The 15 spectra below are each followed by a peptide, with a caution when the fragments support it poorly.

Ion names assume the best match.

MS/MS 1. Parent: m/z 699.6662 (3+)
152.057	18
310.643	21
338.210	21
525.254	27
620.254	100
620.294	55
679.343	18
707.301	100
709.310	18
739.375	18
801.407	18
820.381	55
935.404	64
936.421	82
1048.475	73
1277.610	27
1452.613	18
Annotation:
- y5+, 620.254
- y6+, 707.301
- y7+, 820.381
- y8+, 935.404
- y9+, 1048.475
- b9+, 936.421
- b10++, 525.254
- b12+, 1277.610
- b14++, 739.375
Peptide matches:
1. NHLNGN[Deamidated]GVEIIDISPMGC[Carbamidomethyl]R	0.40
2. NHLN[Deamidated]GNGVEIIDISPMGC[Carbamidomethyl]R	0.40
3. N[Deamidated]HLNGNGVEIIDISPMGC[Carbamidomethyl]R	0.10

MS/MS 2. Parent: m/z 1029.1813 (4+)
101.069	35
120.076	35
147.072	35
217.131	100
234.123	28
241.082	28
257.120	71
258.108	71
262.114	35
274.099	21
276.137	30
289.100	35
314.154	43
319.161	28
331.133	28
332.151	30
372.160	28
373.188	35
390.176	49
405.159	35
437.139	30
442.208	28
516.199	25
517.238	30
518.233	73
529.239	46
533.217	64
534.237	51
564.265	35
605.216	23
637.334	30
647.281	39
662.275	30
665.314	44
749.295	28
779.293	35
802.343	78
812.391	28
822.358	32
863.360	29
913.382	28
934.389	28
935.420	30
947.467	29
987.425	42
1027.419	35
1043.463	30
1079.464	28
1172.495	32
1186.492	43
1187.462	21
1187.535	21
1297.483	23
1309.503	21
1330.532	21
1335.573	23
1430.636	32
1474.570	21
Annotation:
- y5+, 517.238
- y9+, 802.343
- y11+, 987.425
- y13+, 1172.495
- b2+, 262.114
- b3+, 390.176
- b4+, 518.233
- b5+, 665.314
- b10+, 1186.492
- y2-NH3+, 258.108
- y10-NH3+, 913.382
- y12-NH3+, 1027.419
- b3-H2O+, 372.160
- b5-H2O+, 647.281
- a2+, 234.123
- int(PFQ), 373.188
- int(PFC[Carbamidomethyl]), 405.159
- int(PFC[Carbamidomethyl]Q), 533.217
Peptide matches:
1. NFQQFFGDDSPFC[Carbamidomethyl]QEGSPFQSSPFC[Carbamidomethyl]QGGQGGNGGGQQQ	0.60
2. anything else	0.40

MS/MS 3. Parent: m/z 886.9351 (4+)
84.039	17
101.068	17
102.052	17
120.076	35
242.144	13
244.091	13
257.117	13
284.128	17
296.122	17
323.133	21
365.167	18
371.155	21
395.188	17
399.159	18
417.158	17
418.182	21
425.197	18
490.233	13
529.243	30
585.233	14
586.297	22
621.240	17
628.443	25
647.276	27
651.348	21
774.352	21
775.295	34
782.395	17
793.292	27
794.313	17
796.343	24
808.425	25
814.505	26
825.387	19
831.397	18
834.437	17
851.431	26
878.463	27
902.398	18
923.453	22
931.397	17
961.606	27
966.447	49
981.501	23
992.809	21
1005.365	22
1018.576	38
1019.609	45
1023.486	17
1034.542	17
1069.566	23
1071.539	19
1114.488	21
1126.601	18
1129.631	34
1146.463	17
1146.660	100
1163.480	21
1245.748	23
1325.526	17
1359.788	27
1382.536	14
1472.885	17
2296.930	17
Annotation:
- y6+, 628.443
- y8+, 814.505
- y10+, 1018.576
- y11+, 1146.660
- y13+, 1359.788
- b8+, 793.292
- b10+, 1005.365
- y11-NH3+, 1129.631
- b8-H2O+, 775.295
- int(PDAS), 371.155
Peptide matches:
1. SSATAEDMPDASFAGQQETFLNVQGFDAVLVAVK isolated at M+1	0.55
2. anything else	0.45

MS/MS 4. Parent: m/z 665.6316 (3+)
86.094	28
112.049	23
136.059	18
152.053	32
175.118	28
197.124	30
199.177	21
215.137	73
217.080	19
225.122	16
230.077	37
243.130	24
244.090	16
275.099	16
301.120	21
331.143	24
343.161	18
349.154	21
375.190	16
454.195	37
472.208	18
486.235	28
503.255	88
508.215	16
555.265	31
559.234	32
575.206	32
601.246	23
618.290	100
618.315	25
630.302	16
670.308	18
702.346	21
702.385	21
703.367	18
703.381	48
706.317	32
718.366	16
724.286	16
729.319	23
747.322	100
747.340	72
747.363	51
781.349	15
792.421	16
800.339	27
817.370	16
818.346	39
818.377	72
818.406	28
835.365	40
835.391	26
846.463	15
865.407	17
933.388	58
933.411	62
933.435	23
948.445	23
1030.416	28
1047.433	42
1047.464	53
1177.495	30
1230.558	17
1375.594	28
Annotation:
- y1+, 175.118
- y4+, 503.255
- y5+, 618.290
- y6+, 747.322
- y7+, 818.377
- y8+, 933.388
- y9+, 1047.433
- y17++, 933.411
- b2+, 243.130
- b5+, 472.208
- b7+, 706.317
- b9+, 948.445
- b11+, 1177.495
- y4-NH3+, 486.235
- y5-NH3+, 601.246
- y6-H2O+, 729.319
- y7-H2O+, 800.339
- y9-NH3+, 1030.416
- b2-H2O+, 225.122
- b5-H2O+, 454.195
- a2+, 215.137
- int(SE), 217.080
- int(ND), 230.077
- int(LND), 343.161
- imm. L/I, 86.094
Peptide matches:
1. EIGN[Deamidated]GFSELNDAEDQAER	0.90
PTMs: deamidation on N4 | Monoisotopic mass: 1993.8501 Da

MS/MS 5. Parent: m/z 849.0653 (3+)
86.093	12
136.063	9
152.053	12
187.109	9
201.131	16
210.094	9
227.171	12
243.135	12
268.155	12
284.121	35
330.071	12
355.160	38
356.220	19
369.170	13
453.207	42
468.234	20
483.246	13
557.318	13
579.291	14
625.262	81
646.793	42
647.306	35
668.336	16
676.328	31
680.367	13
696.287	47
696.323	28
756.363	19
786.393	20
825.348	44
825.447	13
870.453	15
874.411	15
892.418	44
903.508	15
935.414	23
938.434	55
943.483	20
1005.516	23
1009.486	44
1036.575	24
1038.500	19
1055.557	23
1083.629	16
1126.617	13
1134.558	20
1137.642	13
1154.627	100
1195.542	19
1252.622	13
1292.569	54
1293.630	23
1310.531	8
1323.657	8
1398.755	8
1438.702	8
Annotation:
- y3+, 453.207
- y5+, 625.262
- y6+, 696.287
- y7+, 825.348
- y8+, 938.434
- y11+, 1195.542
- y12+, 1292.569
- y12++, 646.793
- y13++, 696.323
- b2+, 187.109
- b8-H3PO4+, 756.363
- int(PADA), 355.160
Peptide matches:
1. SVLC[Carbamidomethyl]IGGS[Phospho]WLVPADALEAGDYDR isolated at M+1	0.55
2. S[Phospho]VLC[Carbamidomethyl]IGGSWLVPADALEAGDYDR isolated at M+1	0.30

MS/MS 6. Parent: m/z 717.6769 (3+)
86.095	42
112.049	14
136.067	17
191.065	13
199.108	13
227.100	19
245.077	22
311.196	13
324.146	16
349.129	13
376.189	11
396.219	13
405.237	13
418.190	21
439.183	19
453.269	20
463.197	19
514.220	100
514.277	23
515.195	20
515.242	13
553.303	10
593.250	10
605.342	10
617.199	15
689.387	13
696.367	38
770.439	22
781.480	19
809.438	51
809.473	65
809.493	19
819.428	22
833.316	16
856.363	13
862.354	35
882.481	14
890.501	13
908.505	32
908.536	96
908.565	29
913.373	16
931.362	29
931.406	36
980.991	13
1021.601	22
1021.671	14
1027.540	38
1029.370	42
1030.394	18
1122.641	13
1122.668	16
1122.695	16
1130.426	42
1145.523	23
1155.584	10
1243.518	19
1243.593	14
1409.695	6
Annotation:
- y2+, 191.065
- y5+, 514.220
- y9+, 1029.370
- y9++, 515.195
- y10+, 1130.426
- y11+, 1243.518
- b8+, 696.367
- b9+, 809.438
- b9++, 405.237
- b10+, 908.505
- b11+, 1021.601
- b12+, 1122.641
- b19++, 980.991
- y9-H3PO4+, 931.406
- y11-H3PO4+, 1145.523
- b9-H2O++, 396.219
- b10-H2O+, 890.501
- int(PPED), 439.183
- imm. L/I, 86.095
Peptide matches:
1. KGGPLADGIVITPS[Phospho]HNPPEDG	0.85
2. anything else	0.15
PTMs: phosphorylation on S14 | Monoisotopic mass: 2150.0045 Da

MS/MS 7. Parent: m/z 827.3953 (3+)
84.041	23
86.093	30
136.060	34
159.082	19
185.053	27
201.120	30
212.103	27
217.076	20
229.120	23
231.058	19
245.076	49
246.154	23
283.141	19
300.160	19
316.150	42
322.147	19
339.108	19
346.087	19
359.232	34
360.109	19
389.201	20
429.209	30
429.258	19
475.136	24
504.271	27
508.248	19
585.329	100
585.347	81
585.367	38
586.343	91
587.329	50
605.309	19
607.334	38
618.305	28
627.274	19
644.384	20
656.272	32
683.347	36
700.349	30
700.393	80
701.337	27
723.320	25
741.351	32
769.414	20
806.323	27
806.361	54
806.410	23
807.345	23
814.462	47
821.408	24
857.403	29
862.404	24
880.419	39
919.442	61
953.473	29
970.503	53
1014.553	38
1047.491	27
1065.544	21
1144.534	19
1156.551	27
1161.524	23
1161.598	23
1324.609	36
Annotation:
- y7+, 806.361
- y8+, 919.442
- y9+, 1047.491
- y10+, 1161.524
- y11+, 1324.609
- b9+, 857.403
- b10+, 970.503
- b11+, 1156.551
- y10-NH3+, 1144.534
- b2-NH3+, 185.053
- b10-NH3+, 953.473
Peptide matches:
1. SNN[Deamidated]GSSPLVLWYNQLGMNDVDR	0.65
2. SN[Deamidated]NGSSPLVLWYNQLGMNDVDR	0.20
3. anything else	0.15

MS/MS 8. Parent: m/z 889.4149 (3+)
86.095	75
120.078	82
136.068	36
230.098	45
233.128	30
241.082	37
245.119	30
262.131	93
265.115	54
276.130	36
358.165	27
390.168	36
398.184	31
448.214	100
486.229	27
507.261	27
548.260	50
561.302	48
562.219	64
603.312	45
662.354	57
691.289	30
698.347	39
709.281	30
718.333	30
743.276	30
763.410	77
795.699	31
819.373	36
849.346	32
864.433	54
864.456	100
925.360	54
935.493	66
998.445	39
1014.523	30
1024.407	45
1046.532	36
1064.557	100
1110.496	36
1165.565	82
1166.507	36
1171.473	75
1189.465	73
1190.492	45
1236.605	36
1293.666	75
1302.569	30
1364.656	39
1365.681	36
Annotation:
- y3+, 448.214
- y4+, 561.302
- y5+, 662.354
- y6+, 763.410
- y7+, 864.456
- y8+, 935.493
- y10+, 1165.565
- y11+, 1236.605
- y13+, 1364.656
- b2+, 265.115
- b10+, 1189.465
- b11+, 1302.569
- y9-H2O+, 1046.532
- y19-NH3++, 998.445
- b9-H2O+, 1024.407
- b10-H2O+, 1171.473
- int(PYE), 390.168
- imm. L/I, 86.095
- imm. F, 120.078
Peptide matches:
1. YTPYEGDESFLAGATEATTTLWDK	0.90
PTMs: none | Monoisotopic mass: 2665.2072 Da

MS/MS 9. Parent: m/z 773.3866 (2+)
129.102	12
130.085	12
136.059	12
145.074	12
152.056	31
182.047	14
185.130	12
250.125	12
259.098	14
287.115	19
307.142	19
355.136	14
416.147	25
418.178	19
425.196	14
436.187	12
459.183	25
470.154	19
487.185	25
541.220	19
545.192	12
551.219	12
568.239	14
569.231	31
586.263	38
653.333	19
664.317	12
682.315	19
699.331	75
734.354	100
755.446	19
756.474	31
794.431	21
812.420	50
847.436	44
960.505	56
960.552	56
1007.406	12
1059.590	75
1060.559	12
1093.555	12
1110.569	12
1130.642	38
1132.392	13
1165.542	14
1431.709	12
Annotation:
- y2+, 307.142
- y3+, 436.187
- y6+, 734.354
- y7+, 847.436
- y8+, 960.505
- y9+, 1059.590
- y10+, 1130.642
- b4+, 416.147
- b5+, 487.185
- b7+, 699.331
- b8+, 812.420
- b11+, 1110.569
- y1-H2O+, 129.102
- y1-NH3+, 130.085
- y3-H2O+, 418.178
- b5-NH3+, 470.154
- b6-H2O+, 568.239
- b6-NH3+, 569.231
- b7-NH3+, 682.315
- b11-NH3+, 1093.555
- a5+, 459.183
Peptide matches:
1. N[Deamidated]GNEAVLIGQLEC[Carbamidomethyl]K	0.65
2. NGN[Deamidated]EAVLIGQLEC[Carbamidomethyl]K	0.30

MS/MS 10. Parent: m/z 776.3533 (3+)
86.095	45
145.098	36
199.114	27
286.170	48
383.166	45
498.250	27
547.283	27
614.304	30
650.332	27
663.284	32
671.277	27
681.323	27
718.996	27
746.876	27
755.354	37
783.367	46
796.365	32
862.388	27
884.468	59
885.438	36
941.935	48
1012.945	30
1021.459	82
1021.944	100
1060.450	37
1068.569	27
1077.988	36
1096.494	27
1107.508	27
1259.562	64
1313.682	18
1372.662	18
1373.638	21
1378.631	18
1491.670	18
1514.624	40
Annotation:
- y5+, 681.323
- y8+, 1096.494
- y9+, 1259.562
- y11++, 755.354
- y13++, 862.388
- y16++, 1021.459
- y17++, 1077.988
- y17+++, 718.996
- y11-H2O+, 1491.670
- y12-NH3++, 796.365
- y16-NH3++, 1012.945
- a2+, 145.098
- imm. L/I, 86.095
Peptide matches:
1. TAIC[Carbamidomethyl]GTDVHIYNWDEW[Trp->Kynurenin]SQK	0.35
2. anything else	0.65

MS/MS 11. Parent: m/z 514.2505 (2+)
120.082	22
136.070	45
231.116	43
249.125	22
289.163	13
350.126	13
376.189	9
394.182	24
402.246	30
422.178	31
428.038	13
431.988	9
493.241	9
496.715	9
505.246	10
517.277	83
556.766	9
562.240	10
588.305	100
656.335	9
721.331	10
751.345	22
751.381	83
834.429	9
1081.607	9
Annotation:
- y2+, 289.163
- y3+, 402.246
- y4+, 517.277
- y5+, 588.305
- y6+, 751.381
- y6++, 376.189
- b3-H2O+, 422.178
- b6-H2O+, 721.331
- a2+, 249.125
- prec-H2O++, 505.246
- imm. F, 120.082
Peptide matches:
1. EFYADLNR	0.99
PTMs: none | Monoisotopic mass: 1026.4771 Da

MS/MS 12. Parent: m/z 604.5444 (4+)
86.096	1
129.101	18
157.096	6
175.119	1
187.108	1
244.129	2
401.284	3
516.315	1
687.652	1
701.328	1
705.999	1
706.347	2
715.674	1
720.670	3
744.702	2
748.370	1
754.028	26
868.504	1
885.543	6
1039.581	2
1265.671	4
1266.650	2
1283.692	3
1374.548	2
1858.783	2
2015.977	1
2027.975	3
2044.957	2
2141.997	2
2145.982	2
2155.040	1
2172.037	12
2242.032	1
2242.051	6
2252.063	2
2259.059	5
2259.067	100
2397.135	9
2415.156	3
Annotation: nothing assigned
Peptide matches: unknown

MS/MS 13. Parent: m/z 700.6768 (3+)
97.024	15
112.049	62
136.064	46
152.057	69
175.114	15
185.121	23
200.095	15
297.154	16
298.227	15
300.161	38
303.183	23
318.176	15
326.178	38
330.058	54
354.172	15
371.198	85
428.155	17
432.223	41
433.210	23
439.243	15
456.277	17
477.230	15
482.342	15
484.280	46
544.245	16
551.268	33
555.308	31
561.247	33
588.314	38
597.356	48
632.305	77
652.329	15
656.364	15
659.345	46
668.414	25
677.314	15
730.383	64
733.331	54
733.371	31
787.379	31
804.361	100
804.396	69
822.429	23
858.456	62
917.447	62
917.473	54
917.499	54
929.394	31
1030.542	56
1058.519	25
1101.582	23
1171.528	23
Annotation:
- y2+, 303.183
- y3+, 432.223
- y5+, 588.314
- y6+, 659.345
- y7+, 730.383
- y8+, 858.456
- y10+, 1058.519
- b7+, 544.245
- b11+, 929.394
- b13+, 1171.528
- b4-H2O+, 297.154
- b5-H2O+, 354.172
Peptide matches:
1. AATAGN[Deamidated]GNEAAIEAQAAGVEQR	0.65
2. AATAGNGN[Deamidated]EAAIEAQAAGVEQR	0.10
3. anything else	0.25

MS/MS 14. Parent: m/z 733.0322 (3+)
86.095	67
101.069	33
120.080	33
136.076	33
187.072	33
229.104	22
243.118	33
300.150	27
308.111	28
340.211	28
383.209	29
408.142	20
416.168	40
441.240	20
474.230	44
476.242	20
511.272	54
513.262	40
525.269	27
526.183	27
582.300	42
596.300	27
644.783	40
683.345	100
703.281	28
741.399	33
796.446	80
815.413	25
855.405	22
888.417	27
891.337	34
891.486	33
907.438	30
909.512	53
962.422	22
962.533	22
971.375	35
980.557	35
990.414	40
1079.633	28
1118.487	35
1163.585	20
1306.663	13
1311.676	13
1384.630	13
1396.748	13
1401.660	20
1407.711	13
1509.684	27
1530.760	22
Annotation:
- y3+, 383.209
- y4+, 511.272
- y5+, 582.300
- y6+, 683.345
- y7+, 796.446
- y8+, 909.512
- y9+, 980.557
- y10+, 1079.633
- y17++, 891.486
- b2+, 187.072
- b9+, 891.337
- b10+, 990.414
- b11+, 1118.487
- b14+, 1401.660
- y9-H2O+, 962.533
- b14-NH3+, 1384.630
- imm. L/I, 86.095
Peptide matches:
1. DANDTGSTEVQVALLTAQINH	0.99
PTMs: none | Monoisotopic mass: 2196.0659 Da

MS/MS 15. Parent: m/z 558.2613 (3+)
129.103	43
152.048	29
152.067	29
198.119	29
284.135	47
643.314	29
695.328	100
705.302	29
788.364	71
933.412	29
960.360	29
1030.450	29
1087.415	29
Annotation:
- y7+, 705.302
- y10+, 933.412
- y11+, 1030.450
- y15++, 695.328
- y16++, 788.364
- b2+, 284.135
- b6+, 643.314
- y1-H2O+, 129.103
Peptide matches:
1. PWGSSKPGGNSEGNGNK	0.90
PTMs: none | Monoisotopic mass: 1671.7601 Da

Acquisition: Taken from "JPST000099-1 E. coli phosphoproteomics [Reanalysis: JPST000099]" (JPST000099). Taxon: Escherichia coli. Proteolysis: trypsin. Data were collected on TripleTOF 5600.